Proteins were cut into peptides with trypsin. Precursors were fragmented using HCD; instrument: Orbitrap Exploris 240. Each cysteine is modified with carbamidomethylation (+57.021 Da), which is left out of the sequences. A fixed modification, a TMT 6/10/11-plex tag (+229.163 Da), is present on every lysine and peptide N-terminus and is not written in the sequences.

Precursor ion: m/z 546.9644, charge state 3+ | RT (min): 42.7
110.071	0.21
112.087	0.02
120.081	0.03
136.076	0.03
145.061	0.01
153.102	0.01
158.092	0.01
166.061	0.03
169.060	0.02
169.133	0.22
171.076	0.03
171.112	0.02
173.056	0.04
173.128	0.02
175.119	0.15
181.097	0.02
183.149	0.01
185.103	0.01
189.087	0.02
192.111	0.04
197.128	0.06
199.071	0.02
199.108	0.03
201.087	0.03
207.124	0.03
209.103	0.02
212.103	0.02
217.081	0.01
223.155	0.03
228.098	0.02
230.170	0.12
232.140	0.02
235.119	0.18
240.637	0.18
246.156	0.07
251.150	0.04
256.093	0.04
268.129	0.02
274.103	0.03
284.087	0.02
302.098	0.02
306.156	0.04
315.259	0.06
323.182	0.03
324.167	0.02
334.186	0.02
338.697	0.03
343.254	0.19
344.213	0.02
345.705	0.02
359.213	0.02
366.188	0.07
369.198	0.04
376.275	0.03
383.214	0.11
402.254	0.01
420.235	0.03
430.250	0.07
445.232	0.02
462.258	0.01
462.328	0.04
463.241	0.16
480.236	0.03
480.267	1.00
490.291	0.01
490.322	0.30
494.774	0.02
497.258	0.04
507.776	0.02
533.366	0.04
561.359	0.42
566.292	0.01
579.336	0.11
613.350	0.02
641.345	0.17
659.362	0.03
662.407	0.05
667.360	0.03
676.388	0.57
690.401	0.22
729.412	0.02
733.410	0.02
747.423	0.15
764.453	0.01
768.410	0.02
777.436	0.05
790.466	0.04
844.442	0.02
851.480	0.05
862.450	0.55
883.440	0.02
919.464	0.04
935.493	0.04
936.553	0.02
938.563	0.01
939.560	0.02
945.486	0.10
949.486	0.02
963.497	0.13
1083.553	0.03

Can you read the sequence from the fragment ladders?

The precursor m/z of 546.9644 at charge 3+ translates to a neutral mass of 1637.871 Da.

y ladder from the C-terminus, baseline water + proton = 19.018:
y1 175.119: +156.101 = R
y2 246.156: +71.037 = A
y3 383.214: +137.058 = H
y4 480.267: +97.053 = P
y5 579.336: +99.069 = V
y6 676.388: +97.052 = P
y7 777.436: +101.048 = T
y9 949.486: +172.050 = a gap, perhaps D + G
The whole peptide (MH+) lies 689.39 above the last y ion, matching an unresolved gap

b series read N-terminus first; origin at a proton (1.007):
b1 343.254: +342.247 = L/I with the terminal +229.16
b2 490.322: +147.068 = F
b3 561.359: +71.037 = A
b4 690.401: +129.042 = E
b5 747.423: +57.022 = G
b6 862.450: +115.027 = D
b7 963.497: +101.047 = T

Spectrum assigned to LFAEGDTPVPHAR (calc. 1637.873 Da). These steps cannot tell L from I.

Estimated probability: 99%
Assigned peaks: [(110.071, "imm(H)"), (112.087, "imm(R-NH3)"), (120.081, "imm(F)"), (145.061, "int GD-CO"), (158.092, "y1-NH3"), (169.133, "int PV-CO"), (171.112, "int TP-CO"), (173.056, "int GD"), (175.119, "y1"), (181.097, "int TP-H2O"), (189.087, "int DT-CO"), (192.111, "y3 2+"), (197.128, "int PV"), (199.071, "int DT-H2O"), (199.108, "int TP"), (201.087, "int AE"), (207.124, "int PH-CO"), (209.103, "int HA"), (217.081, "int DT"), (230.170, "intact tag"), (235.119, "int PH"), (240.637, "y4 2+"), (246.156, "y2"), (256.093, "int GDT-H2O"), (274.103, "int GDT"), (284.087, "int EGD-H2O"), (302.098, "int EGD"), (306.156, "int PHA"), (315.259, "a1"), (334.186, "int VPH"), (338.697, "y6 2+"), (343.254, "b1"), (366.188, "y3-NH3"), (383.214, "y3"), (462.258, "y4-H2O"), (462.328, "a2"), (463.241, "y4-NH3"), (480.267, "y4"), (490.322, "b2"), (533.366, "a3"), (561.359, "b3"), (579.336, "y5"), (659.362, "y6-NH3"), (662.407, "a4"), (676.388, "y6"), (690.401, "b4"), (729.412, "b5-H2O"), (747.423, "b5"), (777.436, "y7"), (844.442, "b6-H2O"), (862.450, "b6"), (945.486, "b7-H2O"), (949.486, "y9"), (963.497, "b7")]